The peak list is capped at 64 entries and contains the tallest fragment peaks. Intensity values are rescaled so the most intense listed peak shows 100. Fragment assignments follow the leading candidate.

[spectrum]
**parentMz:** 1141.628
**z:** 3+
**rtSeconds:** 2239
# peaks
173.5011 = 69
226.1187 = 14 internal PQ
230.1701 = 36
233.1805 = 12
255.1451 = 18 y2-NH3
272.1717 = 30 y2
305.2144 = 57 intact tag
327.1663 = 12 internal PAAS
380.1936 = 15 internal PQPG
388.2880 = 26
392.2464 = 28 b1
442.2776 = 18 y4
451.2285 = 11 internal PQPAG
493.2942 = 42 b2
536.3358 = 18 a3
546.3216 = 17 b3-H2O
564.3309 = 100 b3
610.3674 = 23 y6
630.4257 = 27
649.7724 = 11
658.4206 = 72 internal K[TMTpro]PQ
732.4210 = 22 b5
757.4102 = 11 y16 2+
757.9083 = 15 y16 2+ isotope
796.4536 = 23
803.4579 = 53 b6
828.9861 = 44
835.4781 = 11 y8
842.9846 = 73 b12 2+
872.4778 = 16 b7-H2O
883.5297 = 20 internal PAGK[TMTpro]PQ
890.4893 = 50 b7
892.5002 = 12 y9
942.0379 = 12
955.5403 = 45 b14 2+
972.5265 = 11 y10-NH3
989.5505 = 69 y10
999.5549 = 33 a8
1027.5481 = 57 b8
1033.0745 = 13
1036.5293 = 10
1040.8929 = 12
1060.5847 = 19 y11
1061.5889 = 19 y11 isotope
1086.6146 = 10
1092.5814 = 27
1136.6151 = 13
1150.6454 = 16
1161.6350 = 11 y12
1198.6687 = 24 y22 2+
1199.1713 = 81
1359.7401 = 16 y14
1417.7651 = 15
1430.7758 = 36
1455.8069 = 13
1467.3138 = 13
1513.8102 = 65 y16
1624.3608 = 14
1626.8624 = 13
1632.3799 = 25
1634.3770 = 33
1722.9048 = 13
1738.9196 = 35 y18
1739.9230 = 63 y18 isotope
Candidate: [TMTpro]-STAPAASHPAGK[TMTpro]PQPGPTTAPGPQPAGLPR (prob. 0.99)
Mods: a TMTpro tag on the N-terminus and a TMTpro tag on K12 | Molecular formula: C139[13C]14H246N40[15N]4O44 | Calculated monoisotopic mass: 3421.8716 Da | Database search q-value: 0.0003 | From protein: Protein bassoon (Bsn, O88778) | Protein's organism: Rattus norvegicus | Observed mass: 3421.862 Da | Order not shown by the fragments: P4-A5, P9-K12, P13-Q14, P15-G16, P17-T18, P23-Q24, P25-A26, G27-L28, P29-R30

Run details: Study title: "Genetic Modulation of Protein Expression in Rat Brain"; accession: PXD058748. The biological material was derived from Rattus norvegicus. Protease for the digest: trypsin. Spectra were recorded on Orbitrap Fusion using HCD fragmentation.